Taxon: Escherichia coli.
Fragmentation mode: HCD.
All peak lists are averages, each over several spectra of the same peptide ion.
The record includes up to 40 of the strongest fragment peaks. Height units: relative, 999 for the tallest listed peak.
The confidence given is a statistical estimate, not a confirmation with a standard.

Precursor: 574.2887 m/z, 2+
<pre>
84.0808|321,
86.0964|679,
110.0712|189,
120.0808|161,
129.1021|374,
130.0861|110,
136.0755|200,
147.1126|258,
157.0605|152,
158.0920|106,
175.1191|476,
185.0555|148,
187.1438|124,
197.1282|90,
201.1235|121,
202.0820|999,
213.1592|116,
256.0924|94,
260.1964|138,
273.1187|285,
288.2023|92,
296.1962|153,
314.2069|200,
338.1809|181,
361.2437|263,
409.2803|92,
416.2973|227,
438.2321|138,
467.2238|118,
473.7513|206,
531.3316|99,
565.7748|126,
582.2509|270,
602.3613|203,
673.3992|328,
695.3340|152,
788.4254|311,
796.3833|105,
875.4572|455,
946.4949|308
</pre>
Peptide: SNASDAADKLR [99%]
Calculated monoisotopic mass: 1146.5629 Da
Backbone bonds with an ion: 8 of 10
Source protein: Chaperone protein HtpG (htpG, P0A6Z3)
Protein positions: 37-47
Organism: Escherichia coli
Fragment annotation: imm. K-NH3 (84.0808), imm. L/I (86.0964), y1-NH3 (158.0920), y1 (175.1191), b2-NH3 (185.0555), b2 (202.0820), b3-NH3 (256.0924), b3 (273.1187), y2 (288.2023), y3 (416.2973), y8++ (438.2321), y9++ (473.7513), prec-NH3++ (565.7748), y5 (602.3613), y6 (673.3992), y7 (788.4254), y8 (875.4572), y9 (946.4949)